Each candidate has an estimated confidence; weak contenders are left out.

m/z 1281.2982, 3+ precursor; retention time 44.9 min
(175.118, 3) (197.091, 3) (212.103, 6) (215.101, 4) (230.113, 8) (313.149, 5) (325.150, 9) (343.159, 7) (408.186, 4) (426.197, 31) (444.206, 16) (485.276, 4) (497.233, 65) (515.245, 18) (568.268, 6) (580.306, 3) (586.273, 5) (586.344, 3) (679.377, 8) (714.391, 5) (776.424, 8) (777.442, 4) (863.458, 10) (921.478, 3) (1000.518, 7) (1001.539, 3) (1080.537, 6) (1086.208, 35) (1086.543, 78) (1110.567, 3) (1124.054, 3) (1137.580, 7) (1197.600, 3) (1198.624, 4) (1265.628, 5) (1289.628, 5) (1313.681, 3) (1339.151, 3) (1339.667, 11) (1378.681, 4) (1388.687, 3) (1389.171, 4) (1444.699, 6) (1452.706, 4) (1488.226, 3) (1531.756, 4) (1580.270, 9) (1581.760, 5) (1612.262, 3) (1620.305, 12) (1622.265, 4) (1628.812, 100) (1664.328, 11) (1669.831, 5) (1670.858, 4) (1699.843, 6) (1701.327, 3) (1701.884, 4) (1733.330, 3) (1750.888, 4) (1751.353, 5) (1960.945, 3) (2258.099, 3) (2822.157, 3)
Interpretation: [+42.0106]-ATQTAAPPSAQVVGNAFVEQYYQIQHHSPELVYR, firm, 99%
Monoisotopic mass: 3840.8860 Da
Mass error: -3.4 ppm
Backbone bonds with an ion: 21 of 33
Labelled peaks:
175.118,y(1)
197.091,b(2)-18
212.103,int(TQ-18)
215.101,b(2)
230.113,int(TQ)
325.150,b(3)-18
343.159,b(3)
426.197,b(4)-18
444.206,b(4)
497.233,b(5)-18
515.245,b(5)
568.268,b(6)-18
580.306,int(PPSAQV)
586.273,b(6)
679.377,y(5)
776.424,y(6)
863.458,y(7)
1000.518,y(8)
1086.543,y(17)-17(2+)
1137.580,y(9)
1265.628,y(10)
1289.628,y(21)(2+)
1339.151,y(22)(2+)
1388.687,y(23)(2+)
1452.706,y(24)(2+)
1488.226,y(25)(2+)
1531.756,y(26)(2+)
1580.270,y(27)(2+)
1620.305,y(28)-17(2+)
1628.812,y(28)(2+)
1664.328,y(29)(2+)
1669.831,y(13)
1699.843,y(30)(2+)
1960.945,y(15)

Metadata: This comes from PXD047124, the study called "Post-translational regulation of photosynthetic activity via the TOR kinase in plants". The sample is from Nicotiana benthamiana. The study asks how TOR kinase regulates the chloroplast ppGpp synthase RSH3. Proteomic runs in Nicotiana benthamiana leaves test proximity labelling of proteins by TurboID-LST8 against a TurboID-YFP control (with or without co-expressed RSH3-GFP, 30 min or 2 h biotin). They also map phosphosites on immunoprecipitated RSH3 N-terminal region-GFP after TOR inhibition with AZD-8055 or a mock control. Experimental condition: material: leaf; treatment: AZD-8055 (TOR inhibitor); dose: 10 µM. Peptides were generated by digestion with trypsin. Which instrument and fragmentation? Q Exactive and HCD.